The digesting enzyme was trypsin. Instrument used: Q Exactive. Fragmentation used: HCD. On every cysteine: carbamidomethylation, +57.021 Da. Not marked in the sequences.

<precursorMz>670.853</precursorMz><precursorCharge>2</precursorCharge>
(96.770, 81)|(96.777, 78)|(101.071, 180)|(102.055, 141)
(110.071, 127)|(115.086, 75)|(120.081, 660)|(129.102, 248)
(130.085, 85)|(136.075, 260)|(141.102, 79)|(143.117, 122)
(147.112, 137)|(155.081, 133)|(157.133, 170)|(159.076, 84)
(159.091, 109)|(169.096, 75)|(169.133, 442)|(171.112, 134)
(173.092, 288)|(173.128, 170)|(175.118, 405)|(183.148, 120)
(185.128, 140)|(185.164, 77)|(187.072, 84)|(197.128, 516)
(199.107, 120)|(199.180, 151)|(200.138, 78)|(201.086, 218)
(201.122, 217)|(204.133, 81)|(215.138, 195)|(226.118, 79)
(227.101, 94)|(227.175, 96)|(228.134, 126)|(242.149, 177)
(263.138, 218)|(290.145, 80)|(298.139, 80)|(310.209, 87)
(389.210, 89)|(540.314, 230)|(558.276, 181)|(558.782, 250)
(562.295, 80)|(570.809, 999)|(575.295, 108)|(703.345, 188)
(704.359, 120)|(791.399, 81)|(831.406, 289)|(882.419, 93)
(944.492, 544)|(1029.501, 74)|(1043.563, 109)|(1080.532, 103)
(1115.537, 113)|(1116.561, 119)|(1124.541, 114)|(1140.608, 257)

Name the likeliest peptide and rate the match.
AEPVLQQWVDR
Certainty: 99%

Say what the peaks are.
101.071	immonium Q
102.055	immonium E
159.091	immonium W
173.092	a2
175.118	y1
201.086	b2
290.145	y2
298.139	b3
310.209	internal-PVL
389.210	y3
562.295	y9-NH3(2+)
570.809	y9(2+)
575.295	y4
703.345	y5
831.406	y6
944.492	y7
1043.563	y8
1140.608	y9

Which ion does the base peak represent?
m/z 570.809 is labelled y9(2+), which refers to the last 9 residues (PVLQQWVDR), charge 2+.

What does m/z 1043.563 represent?
That peak, m/z 1043.563, is y8: the last 8 residues (VLQQWVDR), charge 1+.